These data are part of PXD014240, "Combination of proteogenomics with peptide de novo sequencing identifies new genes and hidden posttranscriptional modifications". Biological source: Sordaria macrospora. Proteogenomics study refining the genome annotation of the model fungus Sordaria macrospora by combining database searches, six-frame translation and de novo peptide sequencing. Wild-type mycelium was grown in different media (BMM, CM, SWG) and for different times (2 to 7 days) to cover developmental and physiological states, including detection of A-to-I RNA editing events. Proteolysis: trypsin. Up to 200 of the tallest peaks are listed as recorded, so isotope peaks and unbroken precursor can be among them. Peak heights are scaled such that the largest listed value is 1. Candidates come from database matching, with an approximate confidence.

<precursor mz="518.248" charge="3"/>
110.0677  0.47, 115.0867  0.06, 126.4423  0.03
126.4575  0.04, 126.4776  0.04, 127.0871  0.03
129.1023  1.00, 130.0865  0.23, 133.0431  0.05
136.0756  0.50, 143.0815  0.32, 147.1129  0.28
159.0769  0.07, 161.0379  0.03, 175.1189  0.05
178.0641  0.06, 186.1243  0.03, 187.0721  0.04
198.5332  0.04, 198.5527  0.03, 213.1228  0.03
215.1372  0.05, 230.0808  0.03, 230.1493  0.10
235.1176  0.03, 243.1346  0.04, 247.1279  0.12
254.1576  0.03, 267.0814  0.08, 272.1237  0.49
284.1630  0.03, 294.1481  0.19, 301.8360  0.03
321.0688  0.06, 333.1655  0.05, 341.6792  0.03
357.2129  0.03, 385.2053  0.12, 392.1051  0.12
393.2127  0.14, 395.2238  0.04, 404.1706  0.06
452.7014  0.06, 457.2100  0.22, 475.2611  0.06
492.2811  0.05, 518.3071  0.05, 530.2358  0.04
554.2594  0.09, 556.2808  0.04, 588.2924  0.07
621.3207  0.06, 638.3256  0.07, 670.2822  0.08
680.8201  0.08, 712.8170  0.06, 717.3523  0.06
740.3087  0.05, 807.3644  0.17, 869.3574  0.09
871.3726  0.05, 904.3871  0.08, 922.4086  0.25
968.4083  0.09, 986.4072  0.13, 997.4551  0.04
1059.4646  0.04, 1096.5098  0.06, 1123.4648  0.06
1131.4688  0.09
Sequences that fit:
1. KTSLHDGEEVYM[Oxidation]K | 0.99
Molecular formula: C66H105N17O24S
Calculated mass: 1551.7239 Da
Matched intensity: 50%
Source protein: N-acetyltransferase domain-containing protein (SMACR_08179, A0A8S8ZNY6)
Position in protein: 158-170
Taxon: Sordaria macrospora
Neutral mass: 1551.722 Da
Order not shown by the fragments: S3-L4, G7-E9
Matched peaks: y1-H2O = 129.10 | y1-NH3 = 130.09 | immonium Y = 136.08 | y1 = 147.11 | b2-NH3 = 213.12 | b2 = 230.15 | b5²⁺ = 284.16 | y2 = 294.15 | b6-NH3²⁺ = 333.17 | b6²⁺ = 341.68 | y3-CH4SO = 393.21 | y3 = 457.21 | y4-CH4SO = 492.28 | y4 = 556.28 | y5-CH4SO = 621.32 | y12-CH4SO²⁺ = 680.82 | y12²⁺ = 712.82 | y7 = 871.37 | y8-CH4SO = 922.41 | y8-H2O = 968.41 | y8 = 986.41 | b9 = 997.46 | y9-CH4SO = 1059.46 | b10 = 1096.51 | y9 = 1123.46